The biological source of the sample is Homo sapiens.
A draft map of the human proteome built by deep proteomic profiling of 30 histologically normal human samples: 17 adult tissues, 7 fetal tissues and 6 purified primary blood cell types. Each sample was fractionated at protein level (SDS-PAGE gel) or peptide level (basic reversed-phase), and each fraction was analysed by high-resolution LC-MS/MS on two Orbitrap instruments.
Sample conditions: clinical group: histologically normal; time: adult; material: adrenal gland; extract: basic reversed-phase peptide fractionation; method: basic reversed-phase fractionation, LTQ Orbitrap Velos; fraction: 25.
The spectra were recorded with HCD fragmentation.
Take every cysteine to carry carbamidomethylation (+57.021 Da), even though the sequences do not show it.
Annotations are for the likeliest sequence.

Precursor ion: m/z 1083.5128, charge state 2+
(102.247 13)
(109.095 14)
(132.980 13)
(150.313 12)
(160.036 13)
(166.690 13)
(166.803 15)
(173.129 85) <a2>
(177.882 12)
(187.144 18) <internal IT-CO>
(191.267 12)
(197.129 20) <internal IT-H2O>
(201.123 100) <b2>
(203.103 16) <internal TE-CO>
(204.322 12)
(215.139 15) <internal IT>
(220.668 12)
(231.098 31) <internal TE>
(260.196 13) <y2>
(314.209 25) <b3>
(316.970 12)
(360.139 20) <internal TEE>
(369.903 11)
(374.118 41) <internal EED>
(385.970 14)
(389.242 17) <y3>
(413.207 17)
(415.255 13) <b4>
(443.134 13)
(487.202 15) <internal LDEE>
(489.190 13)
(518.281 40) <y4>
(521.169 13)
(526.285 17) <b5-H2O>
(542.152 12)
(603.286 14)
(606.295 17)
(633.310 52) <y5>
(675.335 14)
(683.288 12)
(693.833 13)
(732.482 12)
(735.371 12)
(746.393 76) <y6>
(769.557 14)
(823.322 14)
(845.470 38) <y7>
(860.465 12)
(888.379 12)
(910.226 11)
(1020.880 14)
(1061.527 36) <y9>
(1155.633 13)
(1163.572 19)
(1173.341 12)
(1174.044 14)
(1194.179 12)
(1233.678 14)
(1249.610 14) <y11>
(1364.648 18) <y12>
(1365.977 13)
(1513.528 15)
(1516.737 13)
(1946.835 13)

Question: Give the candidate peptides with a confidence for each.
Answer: {"SLITEEEDSTSEVLDEELK": "firm, 99%"}